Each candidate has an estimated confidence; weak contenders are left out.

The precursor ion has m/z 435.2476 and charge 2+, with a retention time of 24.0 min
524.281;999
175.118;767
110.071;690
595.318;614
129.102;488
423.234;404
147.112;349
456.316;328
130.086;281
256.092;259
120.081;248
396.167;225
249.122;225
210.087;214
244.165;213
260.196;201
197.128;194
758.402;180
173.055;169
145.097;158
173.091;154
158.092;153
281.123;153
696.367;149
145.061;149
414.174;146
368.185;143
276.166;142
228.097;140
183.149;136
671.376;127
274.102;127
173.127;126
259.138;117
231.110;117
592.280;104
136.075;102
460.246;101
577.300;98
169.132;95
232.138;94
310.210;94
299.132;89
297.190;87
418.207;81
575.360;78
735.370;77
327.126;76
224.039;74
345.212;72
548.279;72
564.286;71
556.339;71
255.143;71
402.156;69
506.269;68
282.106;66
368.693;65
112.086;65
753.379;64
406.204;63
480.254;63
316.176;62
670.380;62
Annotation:
- 147.11: y1 +K
- 260.20: y2 +L
- 456.32: y4 +PV
- 297.19: y5++ +H
- 414.17: b3 +EFH
- 129.10: y1-H2O
- 130.09: y1-NH3
- 396.17: b3-H2O
- 592.28: b5-H2O
- 249.12: a2
- 310.21: internal PVL
- 110.07: imm H
- 120.08: imm F
Suggested sequence: EFHPVLK
Estimated confidence: fairly high
Theoretical neutral mass: 868.4807 Da | Mass error: -0.0 ppm | Source protein: DNA-directed DNA polymerase (Polq, A0ABM2XVQ1) | Species: Mesocricetus auratus | Neutral mass: 868.481 Da

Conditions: Protease for the digest: trypsin. Instrument = Q Exactive HF.